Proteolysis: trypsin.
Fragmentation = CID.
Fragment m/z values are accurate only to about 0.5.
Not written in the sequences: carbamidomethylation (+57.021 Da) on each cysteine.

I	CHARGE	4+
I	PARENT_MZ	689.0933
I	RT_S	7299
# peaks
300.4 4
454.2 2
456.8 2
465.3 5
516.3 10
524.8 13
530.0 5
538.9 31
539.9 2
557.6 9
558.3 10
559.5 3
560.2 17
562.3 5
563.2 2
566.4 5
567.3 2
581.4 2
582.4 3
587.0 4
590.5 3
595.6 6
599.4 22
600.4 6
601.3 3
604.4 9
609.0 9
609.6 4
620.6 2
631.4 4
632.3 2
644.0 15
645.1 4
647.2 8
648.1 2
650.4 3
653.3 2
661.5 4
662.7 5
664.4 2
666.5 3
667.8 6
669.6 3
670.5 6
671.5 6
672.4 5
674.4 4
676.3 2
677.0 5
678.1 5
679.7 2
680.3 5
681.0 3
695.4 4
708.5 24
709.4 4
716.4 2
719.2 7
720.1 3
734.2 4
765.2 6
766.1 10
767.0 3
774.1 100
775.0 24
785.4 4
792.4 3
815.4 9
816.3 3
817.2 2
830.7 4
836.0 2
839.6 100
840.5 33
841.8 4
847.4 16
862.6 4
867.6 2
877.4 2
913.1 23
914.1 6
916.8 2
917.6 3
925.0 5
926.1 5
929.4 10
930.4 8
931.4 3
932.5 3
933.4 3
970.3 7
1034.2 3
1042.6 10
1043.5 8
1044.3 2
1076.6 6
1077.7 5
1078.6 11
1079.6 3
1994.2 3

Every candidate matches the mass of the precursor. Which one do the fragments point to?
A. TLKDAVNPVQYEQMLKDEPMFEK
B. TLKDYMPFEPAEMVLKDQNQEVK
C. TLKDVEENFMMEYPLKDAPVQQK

Answer: C (TLKDVEENFMMEYPLKDAPVQQK). Match counts for b and y ions: 10 for A, 11 for B and 31 for C.

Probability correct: 0.99
Annotation: 599.4 y5+, 785.4 y7+, 562.3 y10++, 644.0 y11++, 708.5 y12++, 774.1 y13++, 516.3 y13+++, 839.6 y14++, 560.2 y14+++, 913.1 y15++, 609.0 y15+++, 766.1 y19+++, 847.4 y21+++, 815.4 b7+, 929.4 b8+, 465.3 b8++, 1076.6 b9+, 538.9 b9++, 604.4 b10++, 1042.6 b17++, 581.4 y5-H2O+, 653.3 y6-NH3+, 600.4 y5+ isotope, 816.3 b7+ isotope, 930.4 b8+ isotope